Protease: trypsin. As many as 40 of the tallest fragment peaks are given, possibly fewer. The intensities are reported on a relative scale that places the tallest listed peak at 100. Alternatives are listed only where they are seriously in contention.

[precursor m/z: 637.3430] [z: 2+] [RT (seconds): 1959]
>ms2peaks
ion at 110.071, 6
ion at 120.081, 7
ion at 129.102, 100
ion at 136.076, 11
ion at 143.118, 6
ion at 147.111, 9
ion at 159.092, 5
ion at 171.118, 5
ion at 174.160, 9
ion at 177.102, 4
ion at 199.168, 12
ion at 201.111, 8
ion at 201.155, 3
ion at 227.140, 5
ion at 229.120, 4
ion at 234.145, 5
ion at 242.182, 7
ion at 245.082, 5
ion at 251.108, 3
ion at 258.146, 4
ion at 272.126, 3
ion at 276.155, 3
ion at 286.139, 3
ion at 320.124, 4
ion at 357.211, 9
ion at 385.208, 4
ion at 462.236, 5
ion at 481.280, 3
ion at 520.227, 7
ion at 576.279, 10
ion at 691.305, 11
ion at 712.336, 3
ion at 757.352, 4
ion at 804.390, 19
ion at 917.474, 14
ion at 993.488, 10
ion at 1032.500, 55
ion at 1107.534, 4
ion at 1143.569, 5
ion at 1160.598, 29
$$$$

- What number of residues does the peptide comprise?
  10 residues in total.

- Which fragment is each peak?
  129.10 -> y(1)-H2O, 147.11 -> y(1), 159.09 -> immonium W, 229.12 -> int DI, 258.15 -> y(2)-H2O, 276.16 -> y(2), 357.21 -> b(3), 462.24 -> y(3), 576.28 -> y(4), 691.31 -> y(5), 804.39 -> y(6), 917.47 -> y(7), 1032.50 -> y(8), 1143.57 -> y(9)-NH3, 1160.60 -> y(9)

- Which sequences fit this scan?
  IKDILDNWEK (confidence 0.99)

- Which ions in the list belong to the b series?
  b3.